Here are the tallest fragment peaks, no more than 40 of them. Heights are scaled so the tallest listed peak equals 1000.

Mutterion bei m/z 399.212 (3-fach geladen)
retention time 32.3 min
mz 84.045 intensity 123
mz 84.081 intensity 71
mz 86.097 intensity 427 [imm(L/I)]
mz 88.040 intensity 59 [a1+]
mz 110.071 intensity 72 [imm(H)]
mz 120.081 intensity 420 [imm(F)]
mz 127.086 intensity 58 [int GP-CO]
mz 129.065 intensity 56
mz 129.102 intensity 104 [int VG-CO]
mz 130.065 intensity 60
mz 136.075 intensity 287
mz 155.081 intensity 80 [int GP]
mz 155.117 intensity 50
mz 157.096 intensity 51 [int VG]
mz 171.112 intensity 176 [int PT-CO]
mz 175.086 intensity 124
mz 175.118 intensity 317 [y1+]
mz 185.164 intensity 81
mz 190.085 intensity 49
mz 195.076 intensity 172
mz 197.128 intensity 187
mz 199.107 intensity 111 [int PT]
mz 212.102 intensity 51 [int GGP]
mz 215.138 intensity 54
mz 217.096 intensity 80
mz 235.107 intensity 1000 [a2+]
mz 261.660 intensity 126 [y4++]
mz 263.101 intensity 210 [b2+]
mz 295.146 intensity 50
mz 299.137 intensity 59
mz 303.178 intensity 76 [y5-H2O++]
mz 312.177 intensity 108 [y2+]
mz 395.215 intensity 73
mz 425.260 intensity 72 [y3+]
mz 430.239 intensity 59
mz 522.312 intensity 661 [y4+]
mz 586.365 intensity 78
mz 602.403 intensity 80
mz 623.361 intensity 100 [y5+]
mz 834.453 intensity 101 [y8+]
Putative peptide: DFVGGPTPLHR - secure, 99%
Calculated monoisotopic mass: 1194.6146 Da
Backbone bonds with an ion: 7 of 10
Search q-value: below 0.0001
Source protein: tryptophan synthase (PTTT1_LOCUS4476, A0A8J9X0N1)
Protein's organism: Phaeodactylum tricornutum
Observed mass: 1194.614 Da

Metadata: This one is from Phaeodactylum tricornutum. The study follows the in vivo localisation of fluorescently tagged iron starvation induced proteins in the diatom Phaeodactylum tricornutum under different iron sources and iron status. A global proteomic analysis compared iron-deficient cells with iron-deficient cells exposed to the siderophore-analogue gallium-desferrichrome (Ga(III)-DFCH) to identify cellular responses to siderophores. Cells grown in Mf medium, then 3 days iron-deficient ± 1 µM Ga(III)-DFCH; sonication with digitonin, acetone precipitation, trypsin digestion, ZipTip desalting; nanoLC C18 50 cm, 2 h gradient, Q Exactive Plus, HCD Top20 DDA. Sample conditions: material: cells. Proteolytic enzyme: trypsin. MS instrument: Q Exactive Plus.